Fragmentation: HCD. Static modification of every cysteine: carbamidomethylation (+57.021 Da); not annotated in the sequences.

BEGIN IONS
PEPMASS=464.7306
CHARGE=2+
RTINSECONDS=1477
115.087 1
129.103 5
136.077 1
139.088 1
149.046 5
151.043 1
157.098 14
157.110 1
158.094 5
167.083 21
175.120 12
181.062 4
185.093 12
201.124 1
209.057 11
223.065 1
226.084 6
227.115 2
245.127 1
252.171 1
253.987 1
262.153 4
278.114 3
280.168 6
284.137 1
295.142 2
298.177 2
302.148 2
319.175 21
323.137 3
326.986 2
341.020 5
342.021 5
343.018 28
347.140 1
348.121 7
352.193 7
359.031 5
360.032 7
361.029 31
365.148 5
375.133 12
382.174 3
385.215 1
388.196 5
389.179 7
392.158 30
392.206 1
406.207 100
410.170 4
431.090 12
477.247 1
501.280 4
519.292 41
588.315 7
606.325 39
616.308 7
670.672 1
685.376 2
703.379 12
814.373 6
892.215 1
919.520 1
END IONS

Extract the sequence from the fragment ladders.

Precursor: m/z 464.7306; charge: 2+; neutral mass: 927.447 Da.

The y ions, taken from the C-terminus, build up from water plus a proton (19.018):
y1 175.120: +156.102 = R
y2 262.153: +87.033 = S
y3 319.175: +57.022 = G
y4 406.207: +87.032 = S
y5 519.292: +113.085 = L/I
y6 606.325: +87.033 = S
y7 703.379: +97.054 = P
From the last y ion up to MH+: 225.07 = a gap that this step does not resolve

b series read N-terminus first; origin at a proton (1.007):
b? 226.084: +225.077 = a gap that this step does not resolve
b? 323.137: +97.053 = P
b? 410.170: +87.033 = S

Result: <gap 225.077>PSLSGSR, incomplete where a mass is shown. Any L could be I.

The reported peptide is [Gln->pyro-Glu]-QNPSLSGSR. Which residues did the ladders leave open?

225.077 = [Gln->pyro-Glu]-QN (calculated 225.075)
Peptide mass: 927.441 Da (calculated).

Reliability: 99%
Identified fragments: 157.098 internal PS-CO, 157.110 y1-H2O, 158.094 y1-NH3, 167.083 internal PS-H2O, 175.120 y1, 185.093 internal PS, 201.124 internal SL, 209.057 b2-NH3, 226.084 b2, 245.127 y2-NH3, 262.153 y2, 280.168 internal PSL-H2O, 295.142 a3, 298.177 internal PSL, 302.148 y3-NH3, 319.175 y3, 323.137 b3, 352.193 y7^2+, 382.174 a4, 388.196 y4-H2O, 389.179 y4-NH3, 392.158 b4-H2O, 406.207 y4, 410.170 b4, 501.280 y5-H2O, 519.292 y5, 588.315 y6-H2O, 606.325 y6, 703.379 y7